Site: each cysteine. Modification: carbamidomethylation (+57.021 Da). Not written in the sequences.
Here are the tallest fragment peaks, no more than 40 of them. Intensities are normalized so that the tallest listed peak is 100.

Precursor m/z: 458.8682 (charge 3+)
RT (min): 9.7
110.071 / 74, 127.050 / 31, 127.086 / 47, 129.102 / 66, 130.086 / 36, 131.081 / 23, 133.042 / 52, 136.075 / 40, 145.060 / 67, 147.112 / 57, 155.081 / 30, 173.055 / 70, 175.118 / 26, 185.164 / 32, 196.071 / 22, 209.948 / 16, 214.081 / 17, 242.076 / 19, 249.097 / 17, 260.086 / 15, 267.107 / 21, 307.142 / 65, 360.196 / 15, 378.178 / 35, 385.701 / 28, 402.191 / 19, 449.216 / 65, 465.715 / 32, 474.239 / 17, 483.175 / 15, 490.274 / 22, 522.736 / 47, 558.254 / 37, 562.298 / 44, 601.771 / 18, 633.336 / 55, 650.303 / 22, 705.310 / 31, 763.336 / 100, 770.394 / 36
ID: DGSANCHAIAACK
Confidence in the match: confident
Theoretical neutral mass: 1373.5816 Da; Precursor error: +0.8 ppm; Protein: Latent-transforming growth factor beta-binding protein 3-like (LOC116295760, A0A6P8HT18)
Labelled peaks:
  110.071 immonium H
  173.055 b2
  145.060 a2
  129.102 y1-H2O
  449.216 y4
  307.142 y2
  147.112 y1
  633.336 y6
  133.042 immonium C(cam)
  522.736 y9++
  562.298 y5
  558.254 y10++
  130.086 y1-NH3
  770.394 y7
  378.178 y3
  465.715 y8++
  385.701 y7++
  242.076 b3-H2O
  601.771 y11++
  483.175 ANCH internal
  260.086 b3

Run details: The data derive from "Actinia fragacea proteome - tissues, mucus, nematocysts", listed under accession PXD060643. Sample species: Actinia fragacea. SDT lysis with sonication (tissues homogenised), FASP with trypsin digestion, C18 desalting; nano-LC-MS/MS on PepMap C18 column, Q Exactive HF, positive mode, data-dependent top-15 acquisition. Sample details: extract: SDT buffer protein extract, trypsin digest. Protease: trypsin. The instrument was Q Exactive HF.